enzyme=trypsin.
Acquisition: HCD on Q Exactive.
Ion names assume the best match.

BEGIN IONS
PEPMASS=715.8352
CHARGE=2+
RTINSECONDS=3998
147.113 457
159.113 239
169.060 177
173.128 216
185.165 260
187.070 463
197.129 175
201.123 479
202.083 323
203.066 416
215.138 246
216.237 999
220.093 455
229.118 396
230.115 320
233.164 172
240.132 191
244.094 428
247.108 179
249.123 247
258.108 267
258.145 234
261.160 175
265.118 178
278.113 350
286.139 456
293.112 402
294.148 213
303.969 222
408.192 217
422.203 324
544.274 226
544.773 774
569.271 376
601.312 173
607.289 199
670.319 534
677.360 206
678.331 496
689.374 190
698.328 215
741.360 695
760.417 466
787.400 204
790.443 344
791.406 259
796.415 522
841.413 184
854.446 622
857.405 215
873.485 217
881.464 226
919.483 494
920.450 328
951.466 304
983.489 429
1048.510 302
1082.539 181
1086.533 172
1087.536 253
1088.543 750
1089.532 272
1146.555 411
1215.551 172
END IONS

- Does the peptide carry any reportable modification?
  Yes. Mods: oxidation on M3.

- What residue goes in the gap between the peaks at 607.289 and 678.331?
  Here the gap is 71.042, a match for alanine (A) with its residue mass of 71.037.

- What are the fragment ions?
  202.083  y2-18
203.066  y2-17
220.093  y2
233.164  a2
261.160  b2
408.192  b3
607.289  b5
678.331  b6
791.406  b7
919.483  b8
1048.510  b9

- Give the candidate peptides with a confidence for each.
  * LFM[+15.9949]AQALQEYNS, probability 0.99

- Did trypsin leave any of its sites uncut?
  No site was missed.

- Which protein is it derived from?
  Eukaryotic translation initiation factor 3 subunit H (EIF3H, Q56JZ5), residues 341 to 352.

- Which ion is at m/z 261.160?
  Peak m/z 261.160 -> b2: the first 2 residues (LF), charge 1+.

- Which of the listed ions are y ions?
  y2.